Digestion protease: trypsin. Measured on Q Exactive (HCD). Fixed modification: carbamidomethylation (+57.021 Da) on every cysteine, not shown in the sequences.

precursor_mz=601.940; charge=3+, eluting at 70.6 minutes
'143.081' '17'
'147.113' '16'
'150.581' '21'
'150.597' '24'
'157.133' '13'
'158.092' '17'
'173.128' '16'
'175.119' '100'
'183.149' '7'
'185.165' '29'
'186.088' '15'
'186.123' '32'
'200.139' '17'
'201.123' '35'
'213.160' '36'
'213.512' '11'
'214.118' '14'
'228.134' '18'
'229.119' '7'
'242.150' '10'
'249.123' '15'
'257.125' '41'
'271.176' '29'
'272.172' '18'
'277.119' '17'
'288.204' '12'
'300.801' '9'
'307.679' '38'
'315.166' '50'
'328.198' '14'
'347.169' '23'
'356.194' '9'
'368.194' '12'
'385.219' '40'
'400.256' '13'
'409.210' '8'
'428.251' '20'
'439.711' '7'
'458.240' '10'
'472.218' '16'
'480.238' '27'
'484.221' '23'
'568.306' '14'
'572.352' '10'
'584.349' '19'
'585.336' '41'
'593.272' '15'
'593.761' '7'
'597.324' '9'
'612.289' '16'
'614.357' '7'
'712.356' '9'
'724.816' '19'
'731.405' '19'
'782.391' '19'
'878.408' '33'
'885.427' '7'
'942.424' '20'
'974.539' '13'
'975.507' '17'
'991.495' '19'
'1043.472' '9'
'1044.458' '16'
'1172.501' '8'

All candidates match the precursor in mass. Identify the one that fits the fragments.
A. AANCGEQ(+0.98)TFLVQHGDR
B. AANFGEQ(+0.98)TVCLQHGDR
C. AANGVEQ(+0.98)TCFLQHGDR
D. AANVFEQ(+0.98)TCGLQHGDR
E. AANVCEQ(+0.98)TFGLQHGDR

Option: D; peptide: AANVFEQ(+0.98)TCGLQHGDR. Matched b and y ions by option: 6 for A, 6 for B, 6 for C, 12 for D and 9 for E.

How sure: 95%
Peak annotations: 175.119 [y1]; 347.169 [y3]; 484.221 [y4]; 612.289 [y5]; 782.391 [y7]; 942.424 [y8]; 1043.472 [y9]; 1172.501 [y10]; 724.816 [y12++]; 143.081 [b2]; 257.125 [b3]; 356.194 [b4]; 158.092 [y1-NH3]; 328.198 [a4]